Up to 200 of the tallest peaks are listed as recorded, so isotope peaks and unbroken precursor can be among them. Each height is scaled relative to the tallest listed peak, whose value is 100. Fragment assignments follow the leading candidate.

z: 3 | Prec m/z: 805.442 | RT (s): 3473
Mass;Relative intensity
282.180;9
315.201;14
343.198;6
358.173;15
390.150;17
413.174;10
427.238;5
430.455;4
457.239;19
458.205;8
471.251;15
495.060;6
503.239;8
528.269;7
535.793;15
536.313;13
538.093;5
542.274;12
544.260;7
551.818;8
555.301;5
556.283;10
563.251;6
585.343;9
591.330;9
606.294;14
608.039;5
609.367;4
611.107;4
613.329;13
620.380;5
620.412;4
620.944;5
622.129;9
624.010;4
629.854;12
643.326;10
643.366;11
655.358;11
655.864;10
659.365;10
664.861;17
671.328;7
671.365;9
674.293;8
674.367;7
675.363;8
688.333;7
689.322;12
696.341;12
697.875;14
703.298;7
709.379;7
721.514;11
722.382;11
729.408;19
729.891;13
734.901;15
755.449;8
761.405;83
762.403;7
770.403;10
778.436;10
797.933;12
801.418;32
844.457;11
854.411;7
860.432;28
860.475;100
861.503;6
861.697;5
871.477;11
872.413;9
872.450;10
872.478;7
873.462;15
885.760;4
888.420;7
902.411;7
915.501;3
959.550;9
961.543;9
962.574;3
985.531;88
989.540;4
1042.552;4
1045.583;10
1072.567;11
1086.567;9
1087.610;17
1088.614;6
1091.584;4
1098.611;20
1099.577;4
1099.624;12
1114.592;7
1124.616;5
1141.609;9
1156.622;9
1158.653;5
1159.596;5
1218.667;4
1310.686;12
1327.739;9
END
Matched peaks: 674.367 y6, 761.405 y7 +S, 860.475 y8 +V, 959.550 y9 +V, 1087.610 y10 +Q, 1158.653 y11 +A, 688.333 b6, 801.418 b7 +I, 872.450 b8 +A, 985.531 b9 +I, 1098.611 b10 +L, 1327.739 b13 +TGA, 535.793 y10-NH3^2+, 1141.609 y11-NH3, 1099.577 y21-NH3^2+, 427.238 b4-NH3, 555.301 b5-H2O, 556.283 b5-NH3, 591.330 b11-H2O^2+, 1310.686 b13-NH3, 655.358 b13-H2O^2+, 844.457 a8, 343.198 internal LTGA, 358.173 internal TGAQ, 655.864 b13-H2O^2+ isotope, 762.403 y7 isotope, 1088.614 y10 isotope, 1099.624 b10 isotope
Proposed sequence: KAMLEDIAILTGAQVVSEDIGIK (uncertain) or KAMLEDIAILTGAQVVSEDLGIK (uncertain)
These differ only by I and L, which have the same mass.

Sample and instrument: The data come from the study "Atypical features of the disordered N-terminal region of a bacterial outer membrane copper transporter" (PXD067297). Sample organism: Caulobacter vibrioides NA1000. Recorded for this sample: strain: NA1000; medium: PYE. The proteins had been digested by trypsin. The peptides were measured on timsTOF Pro.